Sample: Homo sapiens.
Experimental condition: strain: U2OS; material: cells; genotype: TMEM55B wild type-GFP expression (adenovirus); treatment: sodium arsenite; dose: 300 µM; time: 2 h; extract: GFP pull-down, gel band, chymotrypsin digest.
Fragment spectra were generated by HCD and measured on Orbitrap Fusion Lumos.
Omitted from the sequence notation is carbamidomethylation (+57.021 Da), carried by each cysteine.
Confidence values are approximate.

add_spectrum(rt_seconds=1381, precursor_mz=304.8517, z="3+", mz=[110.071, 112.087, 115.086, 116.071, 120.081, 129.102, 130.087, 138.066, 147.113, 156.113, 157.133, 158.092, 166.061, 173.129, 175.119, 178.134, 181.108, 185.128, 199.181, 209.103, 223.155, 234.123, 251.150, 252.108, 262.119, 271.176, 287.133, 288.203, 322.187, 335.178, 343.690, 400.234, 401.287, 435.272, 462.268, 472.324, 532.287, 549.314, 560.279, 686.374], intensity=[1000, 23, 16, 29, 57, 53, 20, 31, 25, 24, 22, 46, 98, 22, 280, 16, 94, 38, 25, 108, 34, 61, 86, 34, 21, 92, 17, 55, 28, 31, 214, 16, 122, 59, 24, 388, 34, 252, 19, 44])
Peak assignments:
110.071,H immonium
112.087,R-NH3 immonium
120.081,F immonium
158.092,y1-NH3
175.119,y1
199.181,a2
223.155,int. IH-CO
234.123,int. NF-CO
251.150,int. IH
252.108,int. HN
262.119,int. NF
271.176,y2-NH3
288.203,y2
335.178,y5-NH3++
343.690,y5++
400.234,y6++
435.272,y3
532.287,y4-NH3
549.314,y4
686.374,y5
Proposed peptide: IIHNFIR
Est. probability: 0.99
Mods: none
Theoretical neutral mass: 911.5341 Da
Mass error: -0.9 ppm
Backbone bonds with an ion: 6 of 6
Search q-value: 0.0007
Taxon: Homo sapiens
Observed mass: 911.533 Da
Order not fixed by the main ion series: none